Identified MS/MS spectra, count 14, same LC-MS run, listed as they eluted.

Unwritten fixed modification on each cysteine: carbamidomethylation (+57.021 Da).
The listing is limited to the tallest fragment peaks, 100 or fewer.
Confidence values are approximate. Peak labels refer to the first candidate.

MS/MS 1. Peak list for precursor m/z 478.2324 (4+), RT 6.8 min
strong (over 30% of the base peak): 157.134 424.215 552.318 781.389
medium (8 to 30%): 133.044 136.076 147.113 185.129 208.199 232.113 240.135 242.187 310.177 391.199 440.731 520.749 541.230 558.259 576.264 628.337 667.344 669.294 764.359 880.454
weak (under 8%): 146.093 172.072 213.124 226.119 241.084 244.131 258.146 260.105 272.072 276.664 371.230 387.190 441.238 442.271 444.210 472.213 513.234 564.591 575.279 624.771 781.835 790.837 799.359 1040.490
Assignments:
147.113: y1
310.177: y2
424.215: y3
552.318: y4
276.664: y4 2+
667.344: y5
781.389: y6
391.199: y6 2+
880.454: y7
440.731: y7 2+
1040.490: y8
520.749: y8 2+
799.359: y13 2+
185.129: b2
442.271: b4
628.337: b6
764.359: y6-NH3
576.264: y9-NH3 2+
790.837: y13-NH3 2+
213.124: b4-NH3 2+
157.134: a2
172.072: int GN
240.135: int KE-H2O
242.187: int LK
244.131: int DK
258.146: int KE
371.230: int LKE
387.190: int KEE
444.210: int KEEG
133.044: immonium C(cam)
136.076: immonium Y
Putative IDs:
1) ALKEEGNQCVNDKNYK (near certain)
Theoretical neutral mass: 1908.9000 Da | Mass error: +0.3 ppm | Explained intensity: 80% | Organism: Homo sapiens

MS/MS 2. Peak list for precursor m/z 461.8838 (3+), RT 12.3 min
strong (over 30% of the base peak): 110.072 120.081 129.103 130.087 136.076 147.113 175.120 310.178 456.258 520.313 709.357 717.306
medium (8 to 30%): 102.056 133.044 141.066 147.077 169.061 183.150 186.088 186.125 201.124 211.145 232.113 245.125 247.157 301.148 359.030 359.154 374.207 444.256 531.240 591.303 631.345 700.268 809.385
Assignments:
147.113: y1
310.178: y2
520.313: y4
531.240: b4
717.306: b6
359.154: b6 2+
129.103: y1-H2O
130.087: y1-NH3
147.077: y2-NH3 2+
700.268: b6-NH3
133.044: a1
232.113: a2
183.150: int PI-CO
211.145: int PI
374.207: int PIY
102.056: immonium E
136.076: immonium Y
Putative IDs:
1) CVRDEGM[Oxidation]PIYK (near certain)
Theoretical neutral mass: 1382.6323 Da | Mass error: -1.9 ppm | Explained intensity: 60% | Organism: Homo sapiens

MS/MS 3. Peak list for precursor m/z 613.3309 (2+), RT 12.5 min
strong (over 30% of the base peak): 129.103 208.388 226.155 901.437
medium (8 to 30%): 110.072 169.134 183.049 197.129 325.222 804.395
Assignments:
804.395: y7
901.437: y8
197.129: b2
325.222: b3
169.134: a2
226.155: int PK
Putative IDs:
1) VPKPGEQDLSR (very likely)
Theoretical neutral mass: 1224.6463 Da | Mass error: +0.8 ppm | Explained intensity: 60% | Organism: Homo sapiens

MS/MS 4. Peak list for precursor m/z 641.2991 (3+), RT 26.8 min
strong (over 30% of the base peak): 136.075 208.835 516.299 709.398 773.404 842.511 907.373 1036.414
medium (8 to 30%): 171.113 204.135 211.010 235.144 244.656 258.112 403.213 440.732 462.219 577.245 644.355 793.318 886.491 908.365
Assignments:
204.135: y2
462.219: y4
577.245: y5
793.318: y7
907.373: y8
1036.414: y9
403.213: b3
516.299: b4
644.355: b5
773.404: b6
886.491: b7
709.398: b6-CH4SO
Putative IDs:
1) RM[Oxidation]VIQEIENSEDEEGK (near certain)
Theoretical neutral mass: 1920.8735 Da | Mass error: +1.0 ppm | Explained intensity: 61% | Organism: Homo sapiens

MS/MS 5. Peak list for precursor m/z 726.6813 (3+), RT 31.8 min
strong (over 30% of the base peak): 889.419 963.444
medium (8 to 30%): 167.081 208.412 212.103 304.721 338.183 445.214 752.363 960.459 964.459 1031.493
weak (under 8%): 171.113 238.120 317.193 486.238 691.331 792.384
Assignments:
889.419: y8
445.214: y8 2+
960.459: y9
1031.493: y10
338.183: b3
752.363: b7
963.444: b9
212.103: int PN
Putative IDs:
1) SLHLEGDPNPSAAPTSTCAPR (very likely)
Theoretical neutral mass: 2177.0171 Da | Mass error: +2.3 ppm | Explained intensity: 67% | Organism: Homo sapiens

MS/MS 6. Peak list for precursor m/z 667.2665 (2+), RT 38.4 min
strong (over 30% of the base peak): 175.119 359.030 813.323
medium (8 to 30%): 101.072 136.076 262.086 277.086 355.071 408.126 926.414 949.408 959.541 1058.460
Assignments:
175.119: y1
813.323: y6
926.414: y7
277.086: b2
408.126: b3
Putative IDs:
1) M[Oxidation]EMISDFCER (very likely)
Theoretical neutral mass: 1332.5148 Da | Mass error: +2.7 ppm | Explained intensity: 39% | Organism: Homo sapiens

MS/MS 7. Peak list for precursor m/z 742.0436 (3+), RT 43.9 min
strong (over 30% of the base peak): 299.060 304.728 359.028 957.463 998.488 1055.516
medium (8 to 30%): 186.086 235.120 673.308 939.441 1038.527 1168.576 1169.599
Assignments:
998.488: y9
1055.516: y10
1168.576: y11
235.120: b2
673.308: b5
957.463: b8
1169.599: b10
939.441: b8-H2O
1038.527: b9-H2O
186.086: int GQ
Putative IDs:
1) HPYFQVGQVLGPSSNHLESK (very likely)
Theoretical neutral mass: 2223.1073 Da | Mass error: +0.8 ppm | Explained intensity: 73% | Organism: Homo sapiens

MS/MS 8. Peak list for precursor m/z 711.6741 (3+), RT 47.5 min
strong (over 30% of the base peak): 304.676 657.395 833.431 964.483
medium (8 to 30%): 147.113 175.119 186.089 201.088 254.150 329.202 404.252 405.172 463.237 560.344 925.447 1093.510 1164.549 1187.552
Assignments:
147.113: y1
404.252: y4
560.344: y6
657.395: y7
329.202: y7 2+
925.447: b8
463.237: b8 2+
1187.552: b10
254.150: int PGV
Putative IDs:
1) SAYLHPQQFDCEPGVLGSK (very likely)
Theoretical neutral mass: 2131.9997 Da | Mass error: +0.4 ppm | Explained intensity: 47% | Organism: Homo sapiens

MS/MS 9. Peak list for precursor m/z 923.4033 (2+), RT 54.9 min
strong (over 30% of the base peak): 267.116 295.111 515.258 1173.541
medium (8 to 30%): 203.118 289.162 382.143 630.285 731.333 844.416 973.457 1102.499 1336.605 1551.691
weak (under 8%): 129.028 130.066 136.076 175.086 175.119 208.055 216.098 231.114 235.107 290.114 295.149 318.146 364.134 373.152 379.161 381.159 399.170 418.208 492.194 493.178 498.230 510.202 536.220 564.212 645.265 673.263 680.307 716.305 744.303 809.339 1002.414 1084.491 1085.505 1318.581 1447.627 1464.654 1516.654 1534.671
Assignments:
175.119: y1
289.162: y2
418.208: y3
515.258: y4
630.285: y5
731.333: y6
844.416: y7
973.457: y8
1102.499: y9
1173.541: y10
1336.605: y11
1464.654: y12
1551.691: y13
295.111: b2
382.143: b3
510.202: b4
673.263: b5
744.303: b6
498.230: y4-NH3
1084.491: y9-H2O
1318.581: y11-H2O
1447.627: y12-NH3
1534.671: y13-NH3
231.114: b2-CH4SO
318.146: b3-CH4SO
364.134: b3-H2O
492.194: b4-H2O
493.178: b4-NH3
680.307: b6-CH4SO
267.116: a2
716.305: a6
216.098: int SQ
235.107: int FS
379.161: int SQY
136.076: immonium Y
Putative IDs:
1) M[Oxidation]FSQYAEELTDPENR (near certain)
Theoretical neutral mass: 1844.7887 Da | Mass error: +1.8 ppm | Explained intensity: 91% | Organism: Homo sapiens

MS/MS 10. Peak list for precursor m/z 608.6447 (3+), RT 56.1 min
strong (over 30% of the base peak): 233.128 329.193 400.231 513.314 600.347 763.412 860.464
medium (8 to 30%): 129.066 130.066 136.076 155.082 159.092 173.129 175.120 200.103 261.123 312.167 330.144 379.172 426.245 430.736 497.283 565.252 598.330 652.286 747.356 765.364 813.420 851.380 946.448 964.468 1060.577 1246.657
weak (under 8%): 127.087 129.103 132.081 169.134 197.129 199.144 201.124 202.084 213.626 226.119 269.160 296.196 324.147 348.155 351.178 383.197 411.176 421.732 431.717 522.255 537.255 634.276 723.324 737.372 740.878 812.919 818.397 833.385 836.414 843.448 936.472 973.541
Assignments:
175.120: y1
329.193: y3
400.231: y4
513.314: y5
600.347: y6
763.412: y7
860.464: y8
430.736: y8 2+
973.541: y9
1060.577: y10
1246.657: y11
812.919: y15 2+
129.066: b2
200.103: b3
851.380: b9
964.468: b10
312.167: y3-NH3
843.448: y8-NH3
421.732: y8-H2O 2+
946.448: b10-H2O
522.255: b11-H2O 2+
936.472: a10
127.087: int PG-CO
155.082: int PG
173.129: int SL-CO
201.124: int SL
226.119: int APG
233.128: int PY-CO
261.123: int PY
324.147: int HW
330.144: int PYS-H2O
348.155: int PYS
379.172: int PGSH
411.176: int SHW
565.252: int PGSHW
652.286: int PGSHWS
136.076: immonium Y
159.092: immonium W
Putative IDs:
1) GAAPGSHWSLPYSLAPGR (near certain)
Theoretical neutral mass: 1822.9115 Da | Mass error: +0.4 ppm | Explained intensity: 81% | Organism: Homo sapiens

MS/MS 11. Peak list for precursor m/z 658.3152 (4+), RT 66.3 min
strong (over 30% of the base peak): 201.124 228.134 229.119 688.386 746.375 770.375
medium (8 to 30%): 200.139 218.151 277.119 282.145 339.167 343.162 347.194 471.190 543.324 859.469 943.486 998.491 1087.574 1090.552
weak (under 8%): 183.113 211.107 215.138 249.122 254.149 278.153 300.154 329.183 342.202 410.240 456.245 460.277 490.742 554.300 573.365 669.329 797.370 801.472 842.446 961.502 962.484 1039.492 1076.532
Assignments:
218.151: y2
347.194: y3
460.277: y4
573.365: y5
688.386: y6
801.472: y7
961.502: y8
1076.532: y9
300.154: b3
456.245: b5
200.139: y2-H2O
201.124: y2-NH3
329.183: y3-H2O
943.486: y8-H2O
282.145: b3-H2O
339.167: b4-H2O
228.134: int GLG
342.202: int IDL
343.162: int VNE
Putative IDs:
1) EGLGVNEVHYVDNQDCIDLIEAK (very likely)
Theoretical neutral mass: 2629.2330 Da | Mass error: -0.5 ppm | Explained intensity: 49% | Organism: Homo sapiens

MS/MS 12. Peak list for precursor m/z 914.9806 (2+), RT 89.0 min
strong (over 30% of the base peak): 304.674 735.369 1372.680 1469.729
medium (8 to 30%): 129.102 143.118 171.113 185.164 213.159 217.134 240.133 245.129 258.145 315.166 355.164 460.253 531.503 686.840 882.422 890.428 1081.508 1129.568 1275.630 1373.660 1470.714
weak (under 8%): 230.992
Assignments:
1275.630: y11
1372.680: y12
686.840: y12 2+
1469.729: y13
735.369: y13 2+
213.159: b2
129.102: y1-H2O
258.145: y2-H2O
185.164: a2
217.134: int FP-CO
245.129: int FP
Putative IDs:
1) LVFPPGMEELQAQLEK (very likely)
Theoretical neutral mass: 1827.9441 Da | Mass error: +1.4 ppm | Explained intensity: 60% | Organism: Homo sapiens

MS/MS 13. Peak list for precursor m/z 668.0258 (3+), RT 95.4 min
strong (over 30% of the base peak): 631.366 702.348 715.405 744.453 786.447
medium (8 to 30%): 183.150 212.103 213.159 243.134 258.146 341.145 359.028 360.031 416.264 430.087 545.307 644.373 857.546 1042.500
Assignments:
416.264: y4
545.307: y5
644.373: y6
715.405: y7
786.447: y8
213.159: b2
Putative IDs:
1) LVSQDNFGLELAAVEAAVR (very likely)
Theoretical neutral mass: 2001.0531 Da | Mass error: +1.2 ppm | Explained intensity: 34% | Organism: Homo sapiens

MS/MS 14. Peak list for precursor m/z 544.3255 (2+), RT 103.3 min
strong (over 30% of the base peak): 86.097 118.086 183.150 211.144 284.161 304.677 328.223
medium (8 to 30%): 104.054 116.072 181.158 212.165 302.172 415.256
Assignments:
118.086: y1
328.223: y3
302.172: b3
415.256: b4
284.161: b3-H2O
183.150: int PL-CO
211.144: int PL
86.097: immonium L/I
104.054: immonium M
Putative IDs:
1) STLIITMPLV (very likely)
Theoretical neutral mass: 1086.6359 Da | Mass error: +0.5 ppm | Explained intensity: 85% | Organism: Homo sapiens

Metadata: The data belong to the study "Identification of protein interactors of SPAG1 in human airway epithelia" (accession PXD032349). Organism of origin: Homo sapiens. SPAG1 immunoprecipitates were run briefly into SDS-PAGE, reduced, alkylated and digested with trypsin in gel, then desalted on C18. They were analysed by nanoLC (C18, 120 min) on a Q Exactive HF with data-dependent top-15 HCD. Proteolysis: trypsin. The instrument was Q Exactive HF, and the fragmentation method was HCD.